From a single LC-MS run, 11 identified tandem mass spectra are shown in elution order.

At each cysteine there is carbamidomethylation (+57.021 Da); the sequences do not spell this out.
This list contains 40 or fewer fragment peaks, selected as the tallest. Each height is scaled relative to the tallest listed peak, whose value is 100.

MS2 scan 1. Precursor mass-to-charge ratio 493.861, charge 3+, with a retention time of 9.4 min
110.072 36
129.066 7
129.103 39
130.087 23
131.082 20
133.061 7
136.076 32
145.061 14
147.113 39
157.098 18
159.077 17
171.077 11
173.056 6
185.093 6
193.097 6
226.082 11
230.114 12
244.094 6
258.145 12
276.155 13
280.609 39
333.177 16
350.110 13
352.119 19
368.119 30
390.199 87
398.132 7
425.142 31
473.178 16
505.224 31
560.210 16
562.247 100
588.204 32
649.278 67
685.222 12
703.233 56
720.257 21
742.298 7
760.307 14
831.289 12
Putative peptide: DDHGYDQSGDGGEK
Probability: 99%
Peak annotations:
110.072 36 imm(H)
129.066 7 ?
129.103 39 y1-H2O
130.087 23 y1-NH3
131.082 20 ?
133.061 7 ?
136.076 32 imm(Y)
145.061 14 internal-SG
147.113 39 y1
157.098 18 ?
159.077 17 ?
171.077 11 ?
173.056 6 internal-GD
185.093 6 ?
193.097 6 ?
226.082 11 ?
230.114 12 ?
244.094 6 internal-DQ
258.145 12 y2-H2O
276.155 13 y2
280.609 39 ?
333.177 16 y3
350.110 13 b3-H2O
352.119 19 b6²⁺
368.119 30 b3
390.199 87 y4
398.132 7 ?
425.142 31 b4
473.178 16 internal-DHGY
505.224 31 y5
560.210 16 a5
562.247 100 y6
588.204 32 b5
649.278 67 y7
685.222 12 b6-H2O
703.233 56 b6
720.257 21 ?
742.298 7 ?
760.307 14 y8-NH3
831.289 12 b7

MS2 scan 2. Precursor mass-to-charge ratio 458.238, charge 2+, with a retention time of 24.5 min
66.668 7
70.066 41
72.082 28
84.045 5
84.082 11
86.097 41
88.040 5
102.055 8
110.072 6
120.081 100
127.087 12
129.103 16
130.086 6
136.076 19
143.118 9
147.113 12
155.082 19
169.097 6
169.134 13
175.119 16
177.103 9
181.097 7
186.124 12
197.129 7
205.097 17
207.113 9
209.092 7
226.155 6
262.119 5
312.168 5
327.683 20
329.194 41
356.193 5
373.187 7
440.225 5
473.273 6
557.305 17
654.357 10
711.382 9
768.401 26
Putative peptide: FGGPVEPGR
Probability: 99%
Peak annotations:
66.668 7 ?
70.066 41 imm(P)
72.082 28 imm(V)
84.045 5 imm(E-H2O)
84.082 11 ?
86.097 41 ?
88.040 5 ?
102.055 8 imm(E)
110.072 6 ?
120.081 100 imm(F)
127.087 12 internal-GP-CO
129.103 16 ?
130.086 6 ?
136.076 19 ?
143.118 9 ?
147.113 12 ?
155.082 19 internal-GP
169.097 6 ?
169.134 13 internal-PV-CO
175.119 16 y1
177.103 9 a2
181.097 7 ?
186.124 12 ?
197.129 7 internal-PV
205.097 17 b2
207.113 9 ?
209.092 7 ?
226.155 6 ?
262.119 5 b3
312.168 5 y3-NH3
327.683 20 y6²⁺
329.194 41 y3
356.193 5 y7²⁺
373.187 7 ?
440.225 5 y4-H2O
473.273 6 ?
557.305 17 y5
654.357 10 y6
711.382 9 y7
768.401 26 y8

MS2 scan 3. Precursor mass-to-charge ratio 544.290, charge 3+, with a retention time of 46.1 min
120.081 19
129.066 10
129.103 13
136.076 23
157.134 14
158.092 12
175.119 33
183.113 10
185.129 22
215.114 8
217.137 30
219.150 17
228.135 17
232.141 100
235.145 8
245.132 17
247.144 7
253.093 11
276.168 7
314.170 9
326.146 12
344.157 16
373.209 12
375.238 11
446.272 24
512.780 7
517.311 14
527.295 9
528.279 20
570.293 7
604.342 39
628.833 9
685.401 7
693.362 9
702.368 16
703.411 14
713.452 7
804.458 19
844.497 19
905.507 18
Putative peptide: GAVFVDHTTVSAAVTR
Probability: 99%
Peak annotations:
120.081 19 imm(F)
129.066 10 b2
129.103 13 ?
136.076 23 ?
157.134 14 ?
158.092 12 y1-NH3
175.119 33 y1
183.113 10 ?
185.129 22 ?
215.114 8 ?
217.137 30 ?
219.150 17 internal-VF-CO
228.135 17 b3
232.141 100 ?
235.145 8 ?
245.132 17 ?
247.144 7 internal-VF
253.093 11 internal-DH
276.168 7 y2
314.170 9 ?
326.146 12 ?
344.157 16 ?
373.209 12 ?
375.238 11 y3
446.272 24 y4
512.780 7 y10-H2O²⁺
517.311 14 y5
527.295 9 ?
528.279 20 ?
570.293 7 y11-H2O²⁺
604.342 39 y6
628.833 9 y12²⁺
685.401 7 y7-H2O
693.362 9 y13-H2O²⁺
702.368 16 y13²⁺
703.411 14 y7
713.452 7 ?
804.458 19 y8
844.497 19 ?
905.507 18 y9

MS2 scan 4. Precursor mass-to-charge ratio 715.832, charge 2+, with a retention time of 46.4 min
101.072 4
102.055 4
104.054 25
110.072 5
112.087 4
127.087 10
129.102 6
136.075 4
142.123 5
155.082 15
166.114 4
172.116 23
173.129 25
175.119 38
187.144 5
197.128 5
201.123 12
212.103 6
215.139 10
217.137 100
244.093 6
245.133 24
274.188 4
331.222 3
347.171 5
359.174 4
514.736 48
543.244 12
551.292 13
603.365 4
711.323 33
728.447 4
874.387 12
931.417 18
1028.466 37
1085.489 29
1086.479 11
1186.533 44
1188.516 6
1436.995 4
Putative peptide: MITGPGYCGGYVR
Probability: 99%
Peak annotations:
101.072 4 ?
102.055 4 ?
104.054 25 imm(M)
110.072 5 ?
112.087 4 imm(R-NH3)
127.087 10 internal-GP-CO
129.102 6 ?
136.075 4 imm(Y)
142.123 5 ?
155.082 15 internal-GP
166.114 4 ?
172.116 23 ?
173.129 25 ?
175.119 38 y1
187.144 5 internal-IT-CO
197.128 5 internal-IT-H2O
201.123 12 ?
212.103 6 internal-GPG
215.139 10 internal-IT
217.137 100 a2
244.093 6 ?
245.133 24 b2
274.188 4 y2
331.222 3 ?
347.171 5 ?
359.174 4 ?
514.736 48 y9²⁺
543.244 12 y10²⁺
551.292 13 y5
603.365 4 ?
711.323 33 y6
728.447 4 ?
874.387 12 y7
931.417 18 y8
1028.466 37 y9
1085.489 29 y10
1086.479 11 ?
1186.533 44 y11
1188.516 6 ?
1436.995 4 ?

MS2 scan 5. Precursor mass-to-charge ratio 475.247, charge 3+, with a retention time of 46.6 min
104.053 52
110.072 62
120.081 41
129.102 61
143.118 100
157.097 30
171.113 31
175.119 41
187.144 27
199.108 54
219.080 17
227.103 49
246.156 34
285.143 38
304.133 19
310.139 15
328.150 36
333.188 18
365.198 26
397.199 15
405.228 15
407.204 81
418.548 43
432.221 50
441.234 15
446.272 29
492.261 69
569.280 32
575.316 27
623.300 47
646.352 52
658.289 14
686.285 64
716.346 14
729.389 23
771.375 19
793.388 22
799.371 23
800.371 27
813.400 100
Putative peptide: AVPETLPFHGEAR
Probability: 99%
Peak annotations:
104.053 52 ?
110.072 62 imm(H)
120.081 41 imm(F)
129.102 61 ?
143.118 100 a2
157.097 30 ?
171.113 31 b2
175.119 41 y1
187.144 27 ?
199.108 54 internal-PE-CO
219.080 17 ?
227.103 49 internal-PE
246.156 34 y2
285.143 38 y5²⁺
304.133 19 ?
310.139 15 internal-PET-H2O
328.150 36 internal-PET
333.188 18 ?
365.198 26 ?
397.199 15 ?
405.228 15 ?
407.204 81 y7²⁺
418.548 43 y11³⁺
432.221 50 y4
441.234 15 internal-PETL
446.272 29 ?
492.261 69 ?
569.280 32 y5
575.316 27 ?
623.300 47 ?
646.352 52 ?
658.289 14 ?
686.285 64 ?
716.346 14 y6
729.389 23 ?
771.375 19 ?
793.388 22 ?
799.371 23 ?
800.371 27 ?
813.400 100 y7
Looks chimeric with: GVM[Oxidation]AELTGR/2 at m/z 475.24, with 157.097 b2, 304.133 b3, 333.188 y3, 446.272 y4, 575.316 y5, 646.352 y6, 793.388 y7

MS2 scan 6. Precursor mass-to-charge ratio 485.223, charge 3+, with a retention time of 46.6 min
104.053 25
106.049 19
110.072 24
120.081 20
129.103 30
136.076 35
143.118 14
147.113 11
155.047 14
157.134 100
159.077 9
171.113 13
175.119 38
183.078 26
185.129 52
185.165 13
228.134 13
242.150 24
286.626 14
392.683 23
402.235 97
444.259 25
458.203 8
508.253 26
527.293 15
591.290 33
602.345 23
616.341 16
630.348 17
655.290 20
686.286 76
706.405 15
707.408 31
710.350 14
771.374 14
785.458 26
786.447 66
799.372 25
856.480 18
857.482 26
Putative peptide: RGEDGGGGLM[Oxidation]SVM[Oxidation]R
Probability: 90%
Peak annotations:
104.053 25 imm(M)
106.049 19 ?
110.072 24 ?
120.081 20 ?
129.103 30 ?
136.076 35 ?
143.118 14 ?
147.113 11 ?
155.047 14 ?
157.134 100 ?
159.077 9 ?
171.113 13 ?
175.119 38 y1
183.078 26 ?
185.129 52 ?
185.165 13 ?
228.134 13 internal-GGL
242.150 24 ?
286.626 14 b6²⁺
392.683 23 ?
402.235 97 ?
444.259 25 y4-CH4SO
458.203 8 b4
508.253 26 y4
527.293 15 ?
591.290 33 y5-CH4SO
602.345 23 ?
616.341 16 ?
630.348 17 ?
655.290 20 y5
686.286 76 b8
706.405 15 ?
707.408 31 ?
710.350 14 ?
771.374 14 a9
785.458 26 ?
786.447 66 ?
799.372 25 b9
856.480 18 ?
857.482 26 ?

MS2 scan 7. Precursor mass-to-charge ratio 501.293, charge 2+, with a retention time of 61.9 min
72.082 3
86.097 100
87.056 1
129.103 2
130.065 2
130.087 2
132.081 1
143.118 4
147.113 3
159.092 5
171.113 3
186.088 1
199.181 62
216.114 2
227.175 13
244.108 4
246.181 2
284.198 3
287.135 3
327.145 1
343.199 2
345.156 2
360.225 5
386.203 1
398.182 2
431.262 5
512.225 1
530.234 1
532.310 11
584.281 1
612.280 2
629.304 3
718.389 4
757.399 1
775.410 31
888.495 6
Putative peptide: LLGWTANVK
Probability: 99%
Peak annotations:
72.082 3 imm(V)
86.097 100 imm(L/I)
87.056 1 imm(N)
129.103 2 y1-H2O
130.065 2 ?
130.087 2 y1-NH3
132.081 1 ?
143.118 4 internal-LG-CO
147.113 3 y1
159.092 5 imm(W)
171.113 3 internal-LG
186.088 1 internal-AN
199.181 62 a2
216.114 2 internal-GW-CO
227.175 13 b2
244.108 4 internal-GW
246.181 2 y2
284.198 3 b3
287.135 3 internal-TAN
327.145 1 internal-GWT-H2O
343.199 2 y3-NH3
345.156 2 internal-GWT
360.225 5 y3
386.203 1 internal-TANV
398.182 2 ?
431.262 5 y4
512.225 1 ?
530.234 1 ?
532.310 11 y5
584.281 1 ?
612.280 2 ?
629.304 3 ?
718.389 4 y6
757.399 1 y7-H2O
775.410 31 y7
888.495 6 y8

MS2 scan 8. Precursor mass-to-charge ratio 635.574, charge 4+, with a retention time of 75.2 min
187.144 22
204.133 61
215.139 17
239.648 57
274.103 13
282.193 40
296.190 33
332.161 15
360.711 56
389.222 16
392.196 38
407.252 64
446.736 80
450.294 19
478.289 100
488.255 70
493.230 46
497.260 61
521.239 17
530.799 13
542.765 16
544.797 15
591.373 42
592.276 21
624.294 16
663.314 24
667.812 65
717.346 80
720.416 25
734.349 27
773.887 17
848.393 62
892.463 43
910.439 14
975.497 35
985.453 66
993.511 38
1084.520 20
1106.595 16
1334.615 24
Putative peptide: RLHALEGDTIVSYVHNAAAEGMGK
Probability: 99%
Peak annotations:
187.144 22 internal-TI-CO
204.133 61 y2
215.139 17 internal-TI
239.648 57 b4²⁺
274.103 13 internal-GDT
282.193 40 ?
296.190 33 b5²⁺
332.161 15 y7²⁺
360.711 56 b6²⁺
389.222 16 b7²⁺
392.196 38 y4
407.252 64 b3
446.736 80 b8²⁺
450.294 19 a4
478.289 100 b4
488.255 70 b9-H2O²⁺
493.230 46 y10²⁺
497.260 61 b9²⁺
521.239 17 y5
530.799 13 ?
542.765 16 y11²⁺
544.797 15 b10-H2O²⁺
591.373 42 b5
592.276 21 y6
624.294 16 y12²⁺
663.314 24 y7
667.812 65 y13²⁺
717.346 80 y14²⁺
720.416 25 b6
734.349 27 y8
773.887 17 y15²⁺
848.393 62 y9
892.463 43 b8
910.439 14 y18²⁺
975.497 35 b9-H2O
985.453 66 y10
993.511 38 b9
1084.520 20 y11
1106.595 16 b10
1334.615 24 y13

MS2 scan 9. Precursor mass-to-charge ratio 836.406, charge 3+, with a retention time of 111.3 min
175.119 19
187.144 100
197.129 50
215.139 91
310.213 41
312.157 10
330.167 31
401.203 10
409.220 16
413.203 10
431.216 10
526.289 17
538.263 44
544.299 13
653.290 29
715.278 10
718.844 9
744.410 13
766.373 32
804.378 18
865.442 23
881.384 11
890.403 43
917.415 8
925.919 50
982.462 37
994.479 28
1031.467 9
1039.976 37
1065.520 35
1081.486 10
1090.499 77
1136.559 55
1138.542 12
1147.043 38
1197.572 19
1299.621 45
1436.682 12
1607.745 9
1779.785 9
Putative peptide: ITITDLAGDGNHYAAEVIDESFR
Probability: 99%
Peak annotations:
175.119 19 y1
187.144 100 a2
197.129 50 b2-H2O
215.139 91 b2
310.213 41 b3-H2O
312.157 10 internal-ITD-H2O
330.167 31 internal-ITD
401.203 10 internal-TDLA
409.220 16 y3
413.203 10 ?
431.216 10 internal-TITD
526.289 17 b5-H2O
538.263 44 y4
544.299 13 b5
653.290 29 y5
715.278 10 ?
718.844 9 y12²⁺
744.410 13 ?
766.373 32 y6
804.378 18 y14²⁺
865.442 23 y7
881.384 11 ?
890.403 43 y16²⁺
917.415 8 y17-NH3²⁺
925.919 50 y17²⁺
982.462 37 y18²⁺
994.479 28 y8
1031.467 9 y19-NH3²⁺
1039.976 37 y19²⁺
1065.520 35 y9
1081.486 10 y20-H2O²⁺
1090.499 77 y20²⁺
1136.559 55 y10
1138.542 12 ?
1147.043 38 y21²⁺
1197.572 19 y22²⁺
1299.621 45 y11
1436.682 12 y12
1607.745 9 y14
1779.785 9 y16

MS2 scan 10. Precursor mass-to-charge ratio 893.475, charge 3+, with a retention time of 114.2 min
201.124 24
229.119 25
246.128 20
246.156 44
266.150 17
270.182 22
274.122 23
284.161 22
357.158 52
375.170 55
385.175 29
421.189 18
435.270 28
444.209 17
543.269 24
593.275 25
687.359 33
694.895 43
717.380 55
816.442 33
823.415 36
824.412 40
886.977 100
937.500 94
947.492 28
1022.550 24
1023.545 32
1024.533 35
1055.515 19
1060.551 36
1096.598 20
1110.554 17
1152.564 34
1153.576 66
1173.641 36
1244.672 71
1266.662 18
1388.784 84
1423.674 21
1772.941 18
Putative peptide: ITCLFAVTPEGTPAGLIHIHDFLR
Probability: 90%
Peak annotations:
201.124 24 ?
229.119 25 ?
246.128 20 ?
246.156 44 ?
266.150 17 ?
270.182 22 ?
274.122 23 ?
284.161 22 ?
357.158 52 b3-H2O
375.170 55 b3
385.175 29 internal-TPEG
421.189 18 internal-CLF
435.270 28 y3
444.209 17 ?
543.269 24 ?
593.275 25 ?
687.359 33 y5
694.895 43 y12²⁺
717.380 55 ?
816.442 33 ?
823.415 36 ?
824.412 40 ?
886.977 100 y16²⁺
937.500 94 y7
947.492 28 ?
1022.550 24 y19²⁺
1023.545 32 ?
1024.533 35 ?
1055.515 19 ?
1060.551 36 ?
1096.598 20 ?
1110.554 17 ?
1152.564 34 ?
1153.576 66 ?
1173.641 36 ?
1244.672 71 ?
1266.662 18 ?
1388.784 84 y12
1423.674 21 ?
1772.941 18 y16
Looks chimeric with: AVVAGEYDHLPEAAFYMVGGIEDVK/3 at m/z 894.10, with 270.182 b3, 717.380 y7, 816.442 y8, 947.492 y9, 1055.515 b10, 1110.554 y10, 1152.564 b11

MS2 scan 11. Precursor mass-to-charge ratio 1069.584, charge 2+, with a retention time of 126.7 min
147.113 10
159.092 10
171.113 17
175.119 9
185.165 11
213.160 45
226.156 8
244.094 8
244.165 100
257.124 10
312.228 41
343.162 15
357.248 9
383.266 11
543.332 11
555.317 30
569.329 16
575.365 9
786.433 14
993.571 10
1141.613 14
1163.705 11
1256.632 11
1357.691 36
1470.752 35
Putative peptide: IVVAGDILTDGAVQGWWIPK
Probability: 99%
Peak annotations:
147.113 10 y1
159.092 10 imm(W)
171.113 17 internal-VA
175.119 9 ?
185.165 11 a2
213.160 45 b2
226.156 8 y2-H2O
244.094 8 internal-AGD
244.165 100 y2
257.124 10 ?
312.228 41 b3
343.162 15 internal-VAGD
357.248 9 y3
383.266 11 b4
543.332 11 y4
555.317 30 b6
569.329 16 ?
575.365 9 ?
786.433 14 y6
993.571 10 ?
1141.613 14 y10
1163.705 11 ?
1256.632 11 y11
1357.691 36 y12
1470.752 35 y13

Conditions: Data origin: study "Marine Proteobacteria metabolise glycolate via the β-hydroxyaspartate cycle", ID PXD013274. The sample was taken from Paracoccus denitrificans PD1222. Sample conditions: strain: PD1222; material: cells; time: mid-exponential phase; extract: SDS lysate, tryptic peptides (SP3). Proteolytic enzyme: trypsin. Source instrument: Q Exactive.